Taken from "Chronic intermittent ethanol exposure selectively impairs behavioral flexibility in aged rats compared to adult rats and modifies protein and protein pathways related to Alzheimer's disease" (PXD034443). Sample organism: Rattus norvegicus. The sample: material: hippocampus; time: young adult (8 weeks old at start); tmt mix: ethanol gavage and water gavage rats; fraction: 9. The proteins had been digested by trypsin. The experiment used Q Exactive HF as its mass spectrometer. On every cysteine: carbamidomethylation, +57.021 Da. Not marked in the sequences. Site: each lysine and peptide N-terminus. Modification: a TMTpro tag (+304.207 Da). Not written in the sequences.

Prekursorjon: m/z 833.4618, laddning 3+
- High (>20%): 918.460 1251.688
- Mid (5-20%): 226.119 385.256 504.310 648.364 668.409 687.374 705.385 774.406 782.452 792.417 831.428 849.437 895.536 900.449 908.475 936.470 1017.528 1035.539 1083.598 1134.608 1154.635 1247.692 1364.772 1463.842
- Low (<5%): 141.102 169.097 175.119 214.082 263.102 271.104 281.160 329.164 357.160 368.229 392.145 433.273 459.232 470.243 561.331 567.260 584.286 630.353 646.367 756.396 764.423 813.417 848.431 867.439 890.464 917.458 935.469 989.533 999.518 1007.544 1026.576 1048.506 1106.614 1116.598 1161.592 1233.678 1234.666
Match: GAAGSGSGSVVLPAGMINPSVPIR, probability 99%
PTMs: only the fixed ones; Calculated monoisotopic mass: 2497.3647 Da; Error: -0.5 ppm; Explained intensity: 91%; Cleavages seen: 19 of 23; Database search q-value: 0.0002; Observed mass: 2497.364 Da; Order not shown by the fragments: G1-A2, P19-V21, P22-I23
Labelled peaks: 141.102 (internal PA-CO) | 169.097 (internal PA) | 175.119 (y1) | 226.119 (internal PAG) | 357.160 (internal PAGM) | 368.229 (y3-NH3) | 385.256 (y3) | 433.273 (b2) | 470.243 (internal PAGMI) | 504.310 (b3) | 561.331 (b4) | 584.286 (internal PAGMIN) | 630.353 (b5-H2O) | 648.364 (b5) | 668.409 (y6) | 687.374 (b6-H2O) | 705.385 (b6) | 764.423 (a7) | 774.406 (b7-H2O) | 782.452 (y7) | 792.417 (b7) | 831.428 (b8-H2O) | 849.437 (b8) | 895.536 (y8) | 908.475 (a9) | 918.460 (b9-H2O) | 936.470 (b9) | 989.533 (y21-NH3++) | 1007.544 (a10) | 1017.528 (b10-H2O) | 1026.576 (y9) | 1035.539 (b10) | 1083.598 (y10) | 1106.614 (a11) | 1116.598 (b11-H2O) | 1134.608 (b11) | 1154.635 (y11) | 1233.678 (y12-H2O) | 1234.666 (y12-NH3) | 1247.692 (b12) | 1251.688 (y12) | 1364.772 (y13) | 1463.842 (y14)